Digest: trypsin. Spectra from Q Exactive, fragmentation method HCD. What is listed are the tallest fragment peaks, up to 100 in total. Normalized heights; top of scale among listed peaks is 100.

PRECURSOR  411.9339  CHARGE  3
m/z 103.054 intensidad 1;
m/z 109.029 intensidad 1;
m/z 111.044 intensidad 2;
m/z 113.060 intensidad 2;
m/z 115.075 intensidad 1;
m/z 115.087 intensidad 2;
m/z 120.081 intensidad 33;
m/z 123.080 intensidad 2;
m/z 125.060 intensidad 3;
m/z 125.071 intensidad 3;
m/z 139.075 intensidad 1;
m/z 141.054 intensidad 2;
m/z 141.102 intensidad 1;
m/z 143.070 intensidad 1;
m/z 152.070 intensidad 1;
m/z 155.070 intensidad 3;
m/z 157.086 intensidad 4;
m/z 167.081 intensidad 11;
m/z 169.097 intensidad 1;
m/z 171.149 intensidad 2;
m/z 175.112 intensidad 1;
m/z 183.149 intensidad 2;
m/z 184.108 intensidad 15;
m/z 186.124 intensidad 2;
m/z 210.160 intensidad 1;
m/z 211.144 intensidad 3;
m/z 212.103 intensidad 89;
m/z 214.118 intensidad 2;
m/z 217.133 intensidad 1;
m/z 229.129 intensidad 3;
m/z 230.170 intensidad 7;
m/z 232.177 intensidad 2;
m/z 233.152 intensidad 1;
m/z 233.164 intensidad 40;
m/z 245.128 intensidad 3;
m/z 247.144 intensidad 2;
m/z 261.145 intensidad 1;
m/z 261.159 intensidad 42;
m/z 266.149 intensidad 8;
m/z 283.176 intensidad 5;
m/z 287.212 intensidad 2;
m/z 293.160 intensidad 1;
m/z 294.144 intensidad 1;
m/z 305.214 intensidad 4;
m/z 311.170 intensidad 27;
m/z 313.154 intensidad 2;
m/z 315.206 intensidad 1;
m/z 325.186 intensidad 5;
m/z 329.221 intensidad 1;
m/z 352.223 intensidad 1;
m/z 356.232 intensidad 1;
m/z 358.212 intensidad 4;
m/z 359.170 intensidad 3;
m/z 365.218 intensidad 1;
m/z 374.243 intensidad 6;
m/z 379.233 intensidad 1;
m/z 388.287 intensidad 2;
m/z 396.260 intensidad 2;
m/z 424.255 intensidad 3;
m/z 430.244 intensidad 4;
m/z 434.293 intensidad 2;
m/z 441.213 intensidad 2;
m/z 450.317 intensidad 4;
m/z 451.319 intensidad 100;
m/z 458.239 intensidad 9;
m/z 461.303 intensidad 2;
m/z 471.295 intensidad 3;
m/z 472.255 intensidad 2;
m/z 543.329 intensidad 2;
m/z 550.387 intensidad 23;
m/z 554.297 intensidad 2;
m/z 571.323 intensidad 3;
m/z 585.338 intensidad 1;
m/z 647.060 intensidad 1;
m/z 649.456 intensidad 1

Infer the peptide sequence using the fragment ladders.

Neutral precursor mass: 1232.780 Da, from m/z 411.9339 at charge 3+.

y ladder, read from the C-terminal end, beginning with water plus a proton (19.018):
y1 451.319: +432.301 = K(+304.21)
y2 550.387: +99.068 = V
y3 649.456: +99.069 = V
From the end of the y ladder to the whole peptide (MH+): 584.33 = an unresolved gap

With a proton (1.007) as the starting point, the b ladder from the N-terminus reads:
b2 261.159: +260.152 = possibly F + L/I (order not shown)
b3 374.243: +113.084 = L/I
b4 471.295: +97.052 = P
b5 585.338: +114.043 = N
Gap from the last b ion to MH+ - H2O: 630.44 = an unresolved gap

So far the sequence reads [gap 260.152]LPNVVK[TMTpro], with masses in place of the unread parts. L = Leu or Ile.

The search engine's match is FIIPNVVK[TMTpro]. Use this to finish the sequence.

260.152 = FI (calculated 260.152)
Its calculated mass is 1232.782 Da, and the precursor gives 1232.780.

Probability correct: 99%
Peaks accounted for:
- 451.319: y1+
- 550.387: y2+
- 649.456: y3+
- 261.159: b2+
- 374.243: b3+
- 471.295: b4+
- 585.338: b5+
- 434.293: y1-NH3+
- 356.232: b3-H2O+
- 233.164: a2+
- 183.149: internal IP-CO
- 184.108: internal PN-CO
- 186.124: internal NV-CO
- 211.144: internal IP
- 212.103: internal PN
- 214.118: internal NV
- 311.170: internal PNV
- 325.186: internal IPN
- 424.255: internal IPNV
- 120.081: imm(F)
- 305.214: intact tag